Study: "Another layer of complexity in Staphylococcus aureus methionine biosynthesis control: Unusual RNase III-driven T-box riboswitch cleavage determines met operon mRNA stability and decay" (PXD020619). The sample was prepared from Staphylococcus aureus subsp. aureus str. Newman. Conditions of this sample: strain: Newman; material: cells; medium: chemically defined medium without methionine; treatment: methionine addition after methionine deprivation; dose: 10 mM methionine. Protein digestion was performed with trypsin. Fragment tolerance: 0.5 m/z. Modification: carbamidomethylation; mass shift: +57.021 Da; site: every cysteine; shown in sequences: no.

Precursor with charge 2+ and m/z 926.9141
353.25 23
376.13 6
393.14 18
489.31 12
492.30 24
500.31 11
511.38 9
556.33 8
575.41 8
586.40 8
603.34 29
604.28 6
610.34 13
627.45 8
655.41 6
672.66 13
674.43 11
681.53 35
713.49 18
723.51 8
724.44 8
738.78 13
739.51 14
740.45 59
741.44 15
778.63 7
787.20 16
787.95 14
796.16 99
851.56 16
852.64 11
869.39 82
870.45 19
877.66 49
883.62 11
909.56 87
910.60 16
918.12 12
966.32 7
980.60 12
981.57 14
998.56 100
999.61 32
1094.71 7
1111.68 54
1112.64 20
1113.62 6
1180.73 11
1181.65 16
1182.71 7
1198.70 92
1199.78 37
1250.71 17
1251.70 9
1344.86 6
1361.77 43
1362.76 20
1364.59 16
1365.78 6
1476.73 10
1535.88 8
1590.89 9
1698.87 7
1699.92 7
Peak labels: y4 (489.31), b4 (492.30), y9++ (556.33), y5-NH3 (586.40), y5 (603.34), y5 iso1 (604.28), a5 (627.45), b5 (655.41), y11++ (681.53), y6-NH3 (723.51), y12++ (738.78), y6 (740.45), y6 iso1 (741.44), y13++ (796.16), y7-H2O (851.56), y7-H2O iso1 (852.64), y7 (869.39), y7 iso1 (870.45), y14++ (877.66), precursor-H2O++ (918.12), b8-H2O (966.32), y8-H2O (980.60), y8-NH3 (981.57), y8 (998.56), y8 iso1 (999.61), y9-NH3 (1094.71), y9 (1111.68), y9 iso1 (1112.64), y10-H2O (1180.73), y10-NH3 (1181.65), y10-NH3 iso1 (1182.71), y10 (1198.70), y10 iso1 (1199.78), b10 (1250.71), b10 iso1 (1251.70), y11-NH3 (1344.86), y11 (1361.77), y11 iso1 (1362.76), b11 (1364.59), b11 iso1 (1365.78), y12 (1476.73), b13 (1535.88), y13 (1590.89), b14 (1698.87), b14 iso1 (1699.92)
Putative peptide: VYNDYSIEEHNGNYK(+8.01) (high, 99%)
PTMs: a heavy SILAC label on K15; Elemental formula: C75[13C]6H113N19[15N]2O29; Backbone bonds with an ion: 13 of 14; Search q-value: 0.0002; Protein's organism: Staphylococcus aureus; Precursor neutral mass: 1851.814 Da; Order taken from the database: G12-N13